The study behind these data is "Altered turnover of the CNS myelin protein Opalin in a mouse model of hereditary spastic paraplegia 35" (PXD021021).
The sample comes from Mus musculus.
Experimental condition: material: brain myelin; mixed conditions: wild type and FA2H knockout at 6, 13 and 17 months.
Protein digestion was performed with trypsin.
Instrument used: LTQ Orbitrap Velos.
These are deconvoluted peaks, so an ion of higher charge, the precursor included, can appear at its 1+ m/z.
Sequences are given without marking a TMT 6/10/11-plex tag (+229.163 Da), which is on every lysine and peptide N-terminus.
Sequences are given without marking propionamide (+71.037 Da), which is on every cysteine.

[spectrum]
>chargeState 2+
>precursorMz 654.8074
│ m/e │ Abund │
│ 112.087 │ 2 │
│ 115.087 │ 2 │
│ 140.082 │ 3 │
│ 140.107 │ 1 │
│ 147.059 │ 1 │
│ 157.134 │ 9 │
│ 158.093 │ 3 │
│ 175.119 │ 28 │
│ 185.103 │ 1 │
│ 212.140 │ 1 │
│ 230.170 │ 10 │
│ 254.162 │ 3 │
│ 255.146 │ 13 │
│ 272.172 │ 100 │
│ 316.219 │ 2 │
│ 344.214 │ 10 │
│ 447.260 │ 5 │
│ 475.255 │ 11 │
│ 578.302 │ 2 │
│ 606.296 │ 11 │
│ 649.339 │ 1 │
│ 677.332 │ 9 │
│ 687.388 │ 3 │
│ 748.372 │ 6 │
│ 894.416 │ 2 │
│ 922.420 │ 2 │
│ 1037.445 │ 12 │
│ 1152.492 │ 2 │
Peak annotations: 175.119 [y1 +R], 272.172 [y2 +P], 344.214 [b1 +N], 475.255 [b2 +M], 606.296 [b3 +M], 677.332 [b4 +A], 748.372 [b5 +A], 922.420 [b6 +C], 1037.445 [b7 +D], 158.093 [y1-NH3], 254.162 [y2-H2O], 255.146 [y2-NH3], 316.219 [a1], 447.260 [a2], 578.302 [a3], 649.339 [a4], 894.416 [a6], 112.087 [imm R-NH3], 230.170 [whole tag]
Match: NMMAACDPR (prob. 99%)
Modifications: only the fixed ones
Elemental formula: C49[13C]4H90N15[15N]O16S3
Calculated monoisotopic mass: 1307.5987 Da
Precursor mass error: +1.2 ppm
Intensity explained: 90%
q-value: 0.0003
Precursor neutral mass: 1307.600 Da
Residues the ladder does not order: none